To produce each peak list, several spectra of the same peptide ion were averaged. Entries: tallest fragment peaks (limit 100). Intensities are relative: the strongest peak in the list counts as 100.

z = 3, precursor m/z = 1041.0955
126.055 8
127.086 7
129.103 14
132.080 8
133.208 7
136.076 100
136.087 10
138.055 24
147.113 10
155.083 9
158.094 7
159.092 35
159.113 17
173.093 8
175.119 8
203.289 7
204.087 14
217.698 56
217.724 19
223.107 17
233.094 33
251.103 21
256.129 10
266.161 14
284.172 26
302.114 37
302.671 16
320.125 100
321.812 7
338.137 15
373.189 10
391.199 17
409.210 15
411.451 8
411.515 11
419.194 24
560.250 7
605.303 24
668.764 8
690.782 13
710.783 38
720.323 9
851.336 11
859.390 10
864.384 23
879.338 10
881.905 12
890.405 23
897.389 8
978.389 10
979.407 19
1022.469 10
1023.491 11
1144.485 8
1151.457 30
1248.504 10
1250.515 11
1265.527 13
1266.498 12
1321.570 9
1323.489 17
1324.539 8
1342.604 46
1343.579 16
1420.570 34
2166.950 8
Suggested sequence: YSSVWFDSNDHYVTPGN(deam)GDDSGDASYHK [strong, 90%]
Intensity explained: 54%
Backbone bonds with an ion: 12 of 27
Taxon: Escherichia coli
Peak identities:
147.11	y1
284.17	y2
605.30	y5
720.32	y6
864.38	y8
979.41	y9
1151.46	y11
1266.50	y12
1323.49	y13
1420.57	y14
710.78	y14²⁺
251.10	b2
338.14	b3
129.10	y1-H2O
266.16	y2-H2O
233.09	b2-H2O
320.13	b3-H2O
419.19	b4-H2O
223.11	a2
127.09	int. PG-CO
155.08	int. PG
256.13	int. TPG
373.19	int. SVW
136.08	imm(Y)
159.09	imm(W)

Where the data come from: Species: Escherichia coli. Fragmentation: HCD.